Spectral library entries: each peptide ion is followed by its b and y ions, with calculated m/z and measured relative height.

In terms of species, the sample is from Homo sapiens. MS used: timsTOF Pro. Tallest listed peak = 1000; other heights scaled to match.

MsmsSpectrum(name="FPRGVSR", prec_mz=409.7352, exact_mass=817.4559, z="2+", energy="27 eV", ions=[(245.13, 701, "b2"), (262.15, 232, "y2"), (361.22, 488, "y3"), (401.23, 1000, "b3"), (458.25, 951, "b4"), (557.32, 421, "b5"), (574.34, 482, "y5"), (644.35, 378, "b6")])

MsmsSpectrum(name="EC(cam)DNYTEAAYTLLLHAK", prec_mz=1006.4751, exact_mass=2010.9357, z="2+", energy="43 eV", ions=[(290.08, 490, "b2"), (355.21, 710, "y3"), (405.11, 930, "b3"), (468.29, 490, "y4"), (519.15, 510, "b4"), (581.38, 630, "y5"), (682.21, 1000, "b5"), (694.46, 660, "y6"), (783.26, 720, "b6"), (795.51, 930, "y7"), (912.30, 590, "b7"), (958.57, 540, "y8"), (983.34, 370, "b8"), (1029.61, 880, "y9"), (1054.38, 320, "b9"), (1100.65, 200, "y10"), (1229.69, 110, "y11"), (1318.49, 250, "b11"), (1330.74, 320, "y12"), (1607.84, 530, "y14")])

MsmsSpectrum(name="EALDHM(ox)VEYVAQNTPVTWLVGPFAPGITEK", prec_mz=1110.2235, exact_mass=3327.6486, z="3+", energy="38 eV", ions=[(377.20, 358, "y3"), (602.27, 367, "b10++"), (644.36, 358, "y6"), (715.40, 459, "y7"), (758.41, 587, "y14++"), (856.47, 1000, "y16++"), (941.40, 321, "b8"), (959.52, 587, "y9"), (1016.54, 642, "y10"), (1050.99, 413, "b18++"), (1107.53, 532, "b19++"), (1115.61, 395, "y11"), (1157.06, 642, "b20++"), (1185.58, 110, "b21++"), (1194.63, 385, "y22++"), (1203.54, 193, "b10"), (1228.69, 229, "y12"), (1343.15, 385, "b24++"), (1516.67, 413, "b13")])

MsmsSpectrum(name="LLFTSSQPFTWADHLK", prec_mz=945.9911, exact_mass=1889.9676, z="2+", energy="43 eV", ions=[(227.18, 459, "b2"), (260.20, 592, "y2"), (374.24, 623, "b3"), (397.26, 428, "y3"), (475.29, 1000, "b4"), (512.28, 428, "y4"), (562.32, 633, "b5"), (583.32, 949, "y5"), (649.36, 275, "b6"), (769.40, 551, "y6"), (777.41, 551, "b7"), (870.45, 408, "y7"), (874.47, 377, "b8"), (1017.52, 623, "y8"), (1021.54, 469, "b9"), (1114.57, 602, "y9"), (1122.58, 602, "b10"), (1242.63, 775, "y10"), (1308.66, 102, "b11"), (1329.66, 133, "y11"), (1416.69, 377, "y12"), (1517.74, 112, "y13")])

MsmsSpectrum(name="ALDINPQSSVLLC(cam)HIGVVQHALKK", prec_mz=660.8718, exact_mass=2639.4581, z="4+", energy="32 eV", ions=[(275.21, 715, "y2"), (300.16, 1000, "b3"), (388.29, 431, "y3"), (412.26, 767, "y7++"), (413.24, 396, "b4"), (459.33, 267, "y4"), (490.31, 715, "y9++"), (527.28, 664, "b5"), (546.85, 466, "y10++"), (596.39, 500, "y5"), (615.38, 854, "y11++"), (624.34, 586, "b6"), (695.39, 422, "y12++"), (724.45, 595, "y6"), (751.93, 491, "y13++"), (808.48, 569, "y14++"), (823.51, 336, "y7"), (858.01, 646, "y15++"), (901.53, 216, "y16++"), (922.58, 535, "y8"), (926.46, 379, "b9"), (945.04, 896, "y17++"), (979.60, 457, "y9"), (1009.07, 354, "y18++"), (1025.53, 561, "b10"), (1057.60, 483, "y19++"), (1092.69, 414, "y10"), (1114.62, 621, "y20++")])

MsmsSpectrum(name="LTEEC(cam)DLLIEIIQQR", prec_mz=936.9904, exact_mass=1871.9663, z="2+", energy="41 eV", ions=[(303.18, 588, "y2"), (344.18, 500, "b3"), (431.24, 1000, "y3"), (473.22, 255, "b4"), (544.32, 412, "y4"), (657.40, 500, "y5"), (748.28, 500, "b6"), (786.45, 588, "y6"), (861.37, 294, "b7"), (899.53, 441, "y7"), (974.45, 618, "b8"), (1012.61, 412, "y8"), (1087.53, 441, "b9"), (1216.58, 98, "b10"), (1240.73, 235, "y10"), (1529.80, 304, "y12"), (1570.80, 206, "b13")])

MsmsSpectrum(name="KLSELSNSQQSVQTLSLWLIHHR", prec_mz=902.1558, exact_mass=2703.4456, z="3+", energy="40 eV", ions=[(312.18, 434, "y2"), (430.23, 243, "b8++"), (431.25, 364, "y6++"), (449.24, 1000, "y3"), (458.26, 399, "b4"), (487.79, 416, "y7++"), (558.29, 301, "b10++"), (562.32, 491, "y4"), (571.34, 266, "b5"), (601.80, 474, "b11++"), (638.37, 486, "y10++"), (658.38, 306, "b6"), (675.40, 295, "y5"), (702.40, 520, "y11++"), (715.37, 127, "b13++"), (765.89, 370, "b14++"), (772.42, 69, "b7"), (822.43, 410, "b15++"), (859.45, 254, "b8"), (861.48, 266, "y6"), (865.95, 428, "b16++"), (967.02, 272, "y16++"), (974.57, 324, "y7"), (987.51, 173, "b9"), (1015.53, 434, "b18++"), (1024.05, 208, "y17++"), (1061.60, 457, "y8"), (1067.56, 220, "y18++"), (1072.07, 393, "b19++"), (1115.57, 214, "b10"), (1128.62, 220, "b20++"), (1174.68, 179, "y9"), (1188.62, 202, "y20++"), (1197.14, 168, "b21++"), (1202.60, 208, "b11"), (1232.14, 139, "y21++"), (1265.67, 173, "b22++"), (1275.73, 168, "y10"), (1301.67, 324, "b12"), (1403.79, 150, "y11"), (1502.86, 208, "y12")])

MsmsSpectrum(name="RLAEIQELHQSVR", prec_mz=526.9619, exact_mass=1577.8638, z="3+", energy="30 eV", ions=[(313.67, 365, "y5++"), (341.23, 254, "b3"), (361.22, 287, "y3"), (370.21, 422, "y6++"), (470.27, 549, "b4"), (477.27, 385, "b8++"), (489.28, 1000, "y4"), (555.31, 287, "y9++"), (583.36, 394, "b5"), (609.83, 291, "b10++"), (626.34, 664, "y5"), (653.35, 299, "b11++"), (655.35, 254, "y11++"), (711.41, 303, "b6"), (739.42, 283, "y6"), (840.46, 438, "b7"), (868.46, 193, "y7"), (953.54, 197, "b8")])

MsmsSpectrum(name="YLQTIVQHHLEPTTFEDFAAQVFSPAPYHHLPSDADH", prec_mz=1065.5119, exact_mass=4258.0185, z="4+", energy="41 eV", ions=[(342.14, 538, "y3"), (506.26, 679, "b4"), (619.34, 217, "b5"), (641.25, 500, "y6"), (644.79, 642, "y11++"), (681.86, 840, "b11++"), (718.41, 594, "b6"), (728.83, 830, "y13++"), (754.34, 1000, "y7"), (845.88, 340, "y15++"), (895.42, 755, "y16++"), (969.49, 226, "b16++"), (1027.00, 660, "b17++"), (1030.48, 736, "y19++"), (1100.54, 274, "b18++"), (1226.05, 538, "y22++"), (1358.67, 519, "b23++"), (1362.72, 104, "b11")])

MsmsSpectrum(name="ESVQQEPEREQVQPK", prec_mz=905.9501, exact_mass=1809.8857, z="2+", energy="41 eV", ions=[(244.17, 677, "y2"), (316.15, 301, "b3"), (372.22, 903, "y3"), (471.29, 1000, "y4"), (572.27, 677, "b5"), (599.35, 269, "y5"), (701.31, 441, "b6"), (884.49, 624, "y7"), (1110.59, 365, "y9"), (1439.68, 355, "b12")])

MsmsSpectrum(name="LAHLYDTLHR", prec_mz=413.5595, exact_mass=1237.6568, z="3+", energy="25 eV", ions=[(312.18, 622, "y2"), (322.19, 500, "b3"), (402.70, 511, "y6++"), (425.26, 1000, "y3"), (435.27, 511, "b4"), (526.31, 122, "y4"), (527.78, 522, "y8++"), (563.29, 244, "y9++"), (598.33, 400, "b5"), (641.34, 922, "y5"), (713.36, 567, "b6"), (804.40, 511, "y6"), (814.41, 478, "b7"), (917.48, 678, "y7")])